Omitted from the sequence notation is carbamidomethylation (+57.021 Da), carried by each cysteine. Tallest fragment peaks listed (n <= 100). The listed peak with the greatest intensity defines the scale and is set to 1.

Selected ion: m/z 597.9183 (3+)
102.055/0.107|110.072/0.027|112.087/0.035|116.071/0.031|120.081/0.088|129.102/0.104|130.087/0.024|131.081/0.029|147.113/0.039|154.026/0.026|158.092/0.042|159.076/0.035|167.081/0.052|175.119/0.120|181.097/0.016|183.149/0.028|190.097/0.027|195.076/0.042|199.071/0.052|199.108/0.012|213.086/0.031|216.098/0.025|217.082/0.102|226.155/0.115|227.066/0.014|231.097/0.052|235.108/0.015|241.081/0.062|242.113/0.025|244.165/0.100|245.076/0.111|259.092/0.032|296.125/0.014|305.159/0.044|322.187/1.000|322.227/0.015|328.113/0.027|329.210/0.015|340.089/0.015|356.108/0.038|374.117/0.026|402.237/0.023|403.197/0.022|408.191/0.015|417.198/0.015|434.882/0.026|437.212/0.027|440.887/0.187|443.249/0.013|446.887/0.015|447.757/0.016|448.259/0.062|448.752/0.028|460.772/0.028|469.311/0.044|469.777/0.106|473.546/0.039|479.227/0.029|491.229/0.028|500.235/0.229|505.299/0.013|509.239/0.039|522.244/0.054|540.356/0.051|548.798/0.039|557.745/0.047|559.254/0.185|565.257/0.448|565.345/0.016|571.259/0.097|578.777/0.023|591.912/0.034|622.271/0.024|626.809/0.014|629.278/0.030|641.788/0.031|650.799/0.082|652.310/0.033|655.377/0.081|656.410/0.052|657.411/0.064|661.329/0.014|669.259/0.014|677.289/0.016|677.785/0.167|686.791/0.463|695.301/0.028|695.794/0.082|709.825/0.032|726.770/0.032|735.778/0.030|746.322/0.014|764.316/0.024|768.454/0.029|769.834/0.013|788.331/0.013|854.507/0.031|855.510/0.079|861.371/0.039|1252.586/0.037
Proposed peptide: EEDFRRPS[+79.9663]EEDFR
How sure: near certain
Mods: phosphorylation on S8
Calculated monoisotopic mass: 1790.7261 Da
Precursor mass error: +3.9 ppm
Matched intensity: 53%
Cleavages seen: 8 of 12
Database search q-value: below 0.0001
From protein: RNA-binding protein 12B (RBM12B, Q8IXT5)
Position in protein: 584-596
Measured neutral mass: 1790.733 Da
Order taken from the database: F4-R5, P7-S8
Fragment annotation: 175.12 [y1 +R] | 322.19 [y2 +F] | 437.21 [y3 +D] | 695.30 [y5 +EE] | 473.55 [y10 3+] | 259.09 [b2 +EE] | 374.12 [b3 +D] | 677.29 [b5 +FR] | 417.20 [b6 2+ +R] | 735.78 [b11 2+] | 158.09 [y1-NH3] | 305.16 [y2-NH3] | 764.32 [y6-H3PO4] | 861.37 [y7-H3PO4] | 509.24 [y8-H3PO4 2+] | 241.08 [b2-H2O] | 356.11 [b3-H2O] | 408.19 [b6-H2O 2+] | 500.24 [b8-H3PO4 2+] | 629.28 [b10-H3PO4 2+] | 669.26 [b10-H2O 2+] | 686.79 [b11-H3PO4 2+] | 726.77 [b11-H2O 2+] | 102.06 [a1] | 231.10 [a2] | 565.26 [precursor-H3PO4 3+] | 591.91 [precursor-H2O 3+] | 217.08 [int. ED-CO] | 227.07 [int. ED-H2O] | 245.08 [int. ED] | 112.09 [imm(R-NH3)] | 120.08 [imm(F)]

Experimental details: The sample is from Homo sapiens. Experimental condition: health: multiple myeloma; strain: AMO-1; extract: phosphopeptide enrichment (Fe3+-IMAC). Peptides were generated by digestion with trypsin. Recorded with HCD fragmentation (instrument: Q Exactive Plus).